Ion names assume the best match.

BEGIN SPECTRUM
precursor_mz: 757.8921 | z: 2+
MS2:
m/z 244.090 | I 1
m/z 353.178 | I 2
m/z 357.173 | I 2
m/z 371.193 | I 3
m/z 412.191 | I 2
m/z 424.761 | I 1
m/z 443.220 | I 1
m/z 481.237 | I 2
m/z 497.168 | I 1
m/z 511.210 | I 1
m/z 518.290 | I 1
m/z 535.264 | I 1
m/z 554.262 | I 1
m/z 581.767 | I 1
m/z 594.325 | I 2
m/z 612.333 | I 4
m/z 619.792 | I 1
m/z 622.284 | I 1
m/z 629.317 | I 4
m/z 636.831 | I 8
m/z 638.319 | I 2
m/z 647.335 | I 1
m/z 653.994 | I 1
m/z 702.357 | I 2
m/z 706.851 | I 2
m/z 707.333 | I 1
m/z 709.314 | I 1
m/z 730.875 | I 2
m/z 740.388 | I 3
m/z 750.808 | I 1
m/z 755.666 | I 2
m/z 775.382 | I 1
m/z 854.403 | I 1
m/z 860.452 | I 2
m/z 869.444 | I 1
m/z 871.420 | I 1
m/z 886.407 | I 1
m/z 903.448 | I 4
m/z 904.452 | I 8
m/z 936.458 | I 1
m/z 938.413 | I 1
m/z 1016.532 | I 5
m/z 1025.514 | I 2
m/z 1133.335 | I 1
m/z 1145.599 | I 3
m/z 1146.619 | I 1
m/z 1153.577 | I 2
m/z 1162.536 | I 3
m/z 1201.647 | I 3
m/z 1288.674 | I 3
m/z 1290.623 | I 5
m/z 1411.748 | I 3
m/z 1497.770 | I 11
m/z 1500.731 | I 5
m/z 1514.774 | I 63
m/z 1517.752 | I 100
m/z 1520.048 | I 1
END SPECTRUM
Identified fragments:
518.290 y3 +K(+86.04)ER
647.335 y4 +E
775.382 y5 +Q
903.448 y6 +Q
1016.532 y7 +L
636.831 y9 2+ +QQ
371.193 b3 +ELQ
612.333 b5 +QL
740.388 b6 +Q
629.317 y4-H2O
443.220 y6-H2O 2+
353.178 b3-H2O
481.237 b4-H2O
594.325 b5-H2O
1514.774 parent
Candidate peptides:
* ELQQLQQEK(+86.04)ER [less likely]

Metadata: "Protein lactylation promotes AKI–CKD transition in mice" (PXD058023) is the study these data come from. The analysed material came from Mus musculus. Recorded for this sample: material: kidney. Digestion: trypsin. Analysis was carried out on timsTOF Pro. The peak lists were processed by MaxQuant, which moves fragments of known charge to their 1+ m/z.